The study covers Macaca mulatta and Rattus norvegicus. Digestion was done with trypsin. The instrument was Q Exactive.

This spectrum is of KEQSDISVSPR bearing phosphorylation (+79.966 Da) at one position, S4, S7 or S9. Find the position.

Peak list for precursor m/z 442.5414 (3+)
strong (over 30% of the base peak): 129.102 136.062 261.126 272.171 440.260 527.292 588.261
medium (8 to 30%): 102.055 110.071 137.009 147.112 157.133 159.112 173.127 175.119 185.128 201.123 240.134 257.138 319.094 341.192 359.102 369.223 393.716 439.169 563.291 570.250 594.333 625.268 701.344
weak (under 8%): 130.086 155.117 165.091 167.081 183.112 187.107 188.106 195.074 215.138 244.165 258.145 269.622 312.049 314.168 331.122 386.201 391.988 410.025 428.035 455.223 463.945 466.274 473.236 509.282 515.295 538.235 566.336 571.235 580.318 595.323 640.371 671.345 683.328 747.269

Localization to S9 is in line with y4 2+ at 269.622, y3 at 439.169 and y4 at 538.235; localization to S7 is not. Judged by y3 at 439.169, b5 at 588.261 and y5 at 625.268, the fit is to S9 and not to S4. The modification is assigned to S9: KEQSDISVS[+79.9663]PR.

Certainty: 99%
Identified fragments:
102.055  immonium E
159.112  int. SV-CO
173.127  int. IS-CO
175.119  y1
183.112  int. IS-H2O
187.107  int. SV
201.123  int. IS
240.134  b2-H2O
258.145  b2
269.622  y4 2+
272.171  y2
331.122  int. QSD
341.192  y3-H3PO4
386.201  b3
439.169  y3
440.260  y4-H3PO4
455.223  b4-H2O
473.236  b4
527.292  y5-H3PO4
538.235  y4
570.250  b5-H2O
571.235  b5-NH3
588.261  b5
625.268  y5
640.371  y6-H3PO4
683.328  b6-H2O
701.344  b6